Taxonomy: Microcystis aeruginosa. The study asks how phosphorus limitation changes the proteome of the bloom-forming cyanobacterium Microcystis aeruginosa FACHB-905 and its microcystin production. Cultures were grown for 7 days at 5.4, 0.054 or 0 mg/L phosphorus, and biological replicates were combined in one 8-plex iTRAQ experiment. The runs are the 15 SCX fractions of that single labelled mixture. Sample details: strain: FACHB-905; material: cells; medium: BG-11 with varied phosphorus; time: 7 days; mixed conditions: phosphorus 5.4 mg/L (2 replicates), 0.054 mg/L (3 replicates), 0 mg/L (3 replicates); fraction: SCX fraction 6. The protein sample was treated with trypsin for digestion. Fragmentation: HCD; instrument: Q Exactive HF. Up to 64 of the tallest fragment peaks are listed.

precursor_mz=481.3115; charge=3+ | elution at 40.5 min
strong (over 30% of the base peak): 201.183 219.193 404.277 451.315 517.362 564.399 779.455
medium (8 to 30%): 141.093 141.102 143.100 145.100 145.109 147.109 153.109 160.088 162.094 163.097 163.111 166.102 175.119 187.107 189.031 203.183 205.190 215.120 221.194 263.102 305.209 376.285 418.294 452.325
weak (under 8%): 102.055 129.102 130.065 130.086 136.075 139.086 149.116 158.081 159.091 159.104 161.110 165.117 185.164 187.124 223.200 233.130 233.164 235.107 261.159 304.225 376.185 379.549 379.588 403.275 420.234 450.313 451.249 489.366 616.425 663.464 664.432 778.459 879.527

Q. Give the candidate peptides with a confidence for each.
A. [iTRAQ8plex]-VLFDVLK[iTRAQ8plex] (prob. 0.98)

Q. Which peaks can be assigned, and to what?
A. b1+ 404.277, y1+ 451.315, b4+ 779.455, b2+ 517.362, y2+ 564.399, intact tag 305.209, a1+ 376.285, b3+ 664.432, internal LFD 376.185, a2+ 489.366, y3+ 663.464

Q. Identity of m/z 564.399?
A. The signal at m/z 564.399 corresponds to y2+, namely the last 2 residues (LK), charge 1+.

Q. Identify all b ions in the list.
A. b1, b2, b3 and b4.